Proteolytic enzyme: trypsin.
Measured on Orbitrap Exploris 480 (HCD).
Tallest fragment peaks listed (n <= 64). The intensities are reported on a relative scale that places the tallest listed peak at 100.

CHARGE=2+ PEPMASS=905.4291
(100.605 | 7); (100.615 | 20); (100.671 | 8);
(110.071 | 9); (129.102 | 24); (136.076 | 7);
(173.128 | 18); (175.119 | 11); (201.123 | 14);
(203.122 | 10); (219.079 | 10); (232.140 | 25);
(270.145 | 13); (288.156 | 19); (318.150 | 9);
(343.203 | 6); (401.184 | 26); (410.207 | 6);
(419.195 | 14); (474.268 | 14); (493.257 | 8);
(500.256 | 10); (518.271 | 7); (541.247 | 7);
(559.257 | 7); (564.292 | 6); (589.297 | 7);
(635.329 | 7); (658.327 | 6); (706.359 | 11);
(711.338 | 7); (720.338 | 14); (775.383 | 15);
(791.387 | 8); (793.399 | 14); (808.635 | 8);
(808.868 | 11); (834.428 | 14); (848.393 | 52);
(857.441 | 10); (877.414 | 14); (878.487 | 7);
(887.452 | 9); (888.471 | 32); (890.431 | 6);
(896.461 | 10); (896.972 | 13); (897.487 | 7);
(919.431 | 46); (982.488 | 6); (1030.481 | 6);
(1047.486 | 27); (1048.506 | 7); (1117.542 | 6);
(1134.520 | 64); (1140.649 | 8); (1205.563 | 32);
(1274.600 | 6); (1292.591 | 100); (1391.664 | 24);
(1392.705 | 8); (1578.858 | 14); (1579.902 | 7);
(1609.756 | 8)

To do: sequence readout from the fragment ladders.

Precursor m/z 905.4291 at 2+ works out to 1808.844 Da neutral mass.

y series read C-terminus first; origin at water plus a proton (19.018):
y1 175.119: +156.101 = R
y 474.268: +299.149 = a gap that fits L/I + W (order open)
y 589.297: +115.029 = D
y 720.338: +131.041 = M
y 791.387: +71.049 = A
y 848.393: +57.006 = G
y 919.431: +71.038 = A
y 1047.486: +128.055 = Q
y 1134.520: +87.034 = S
y 1205.563: +71.043 = A
y 1292.591: +87.028 = S
y 1391.664: +99.073 = V
y 1609.756: +218.092 = a gap that fits A + F, or A + M(+15.99), or M + S (order open)
Remainder from the last y ion to MH+: 200.09 = a gap that fits A + E (order open)

b-ion ladder, read starting at the N-terminus, from a single proton (1.007):
b2 201.123: +200.116 = a gap that fits L/I + S, or T + V (order open)
b3 288.156: +87.033 = S
b4 419.195: +131.039 = M
b5 518.271: +99.076 = V

That gives [200.116 Da]SMVSASQAGAMD[299.149 Da]R; these steps do not settle the rest.

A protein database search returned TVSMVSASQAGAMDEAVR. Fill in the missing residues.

200.116 = TV (calculated 200.116)
299.149 = EAV (calculated 299.148)
Peptide mass: 1808.840 Da (calculated).

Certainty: 0.99
Fragment assignments:
173.128 a2
175.119 y1
201.123 b2
219.079 internal SM
270.145 b3-H2O
288.156 b3
318.150 internal VSM
401.184 b4-H2O
419.195 b4
474.268 y4
500.256 b5-H2O
518.271 b5
559.257 y11-NH3++
589.297 y5
658.327 b7-H2O
720.338 y6
791.387 y7
848.393 y8
919.431 y9
1030.481 y10-NH3
1047.486 y10
1134.520 y11
1205.563 y12
1274.600 y13-H2O
1292.591 y13
1391.664 y14
1609.756 y16